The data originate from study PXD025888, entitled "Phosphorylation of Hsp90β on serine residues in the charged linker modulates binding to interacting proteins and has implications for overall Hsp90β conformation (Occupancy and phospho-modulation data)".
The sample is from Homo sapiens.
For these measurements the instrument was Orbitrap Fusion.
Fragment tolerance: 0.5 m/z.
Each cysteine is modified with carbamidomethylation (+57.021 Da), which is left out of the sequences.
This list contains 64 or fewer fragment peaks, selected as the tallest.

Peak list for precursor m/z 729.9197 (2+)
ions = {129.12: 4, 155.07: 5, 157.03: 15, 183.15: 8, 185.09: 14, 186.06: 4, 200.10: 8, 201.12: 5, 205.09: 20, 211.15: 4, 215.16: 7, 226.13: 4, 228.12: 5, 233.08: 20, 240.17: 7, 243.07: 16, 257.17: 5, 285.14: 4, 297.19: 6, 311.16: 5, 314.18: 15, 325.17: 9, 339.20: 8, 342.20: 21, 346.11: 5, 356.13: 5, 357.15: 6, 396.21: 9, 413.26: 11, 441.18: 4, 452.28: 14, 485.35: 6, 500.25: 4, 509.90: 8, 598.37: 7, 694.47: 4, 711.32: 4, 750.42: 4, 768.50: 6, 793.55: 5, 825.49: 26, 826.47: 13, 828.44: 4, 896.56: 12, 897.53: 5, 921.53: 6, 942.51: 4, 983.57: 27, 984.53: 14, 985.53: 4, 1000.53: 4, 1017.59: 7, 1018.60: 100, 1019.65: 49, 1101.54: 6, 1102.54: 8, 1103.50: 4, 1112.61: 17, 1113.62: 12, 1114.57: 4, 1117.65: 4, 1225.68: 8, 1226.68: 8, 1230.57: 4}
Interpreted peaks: 185.09 [y(1) +R[Label:13C(6)15N(4)]], 452.28 [y(4) +PVA], 694.47 [y(6) +LE], 793.55 [y(7) +V], 921.53 [y(9) +GA], 1018.60 [y(10) +P], 509.90 [y(10)++], 1117.65 [y(11) +V], 157.03 [b(2) +GV], 342.20 [b(5) +GGA], 441.18 [b(6) +V], 1000.53 [y(10)-H2O], 325.17 [b(5)-NH3], 129.12 [a(2)], 243.07 [a(4)], 314.18 [a(5)], 413.26 [a(6)], 1019.65 [y(10) iso1]
Suggested sequence: GVGGAVPGAVLEPVAR[Label:13C(6)15N(4)] (confident, 99%)
Modifications: a heavy SILAC label on R16
Calculated monoisotopic mass: 1457.8230 Da
From protein: Plakophilin-3 (PKP3, Q9Y446)
Protein positions: 262-277
Species: Homo sapiens
Measured neutral mass: 1457.825 Da
Order not fixed by the main ion series: G1-V2, G3-A5, G8-A9, L11-E12, P13-A15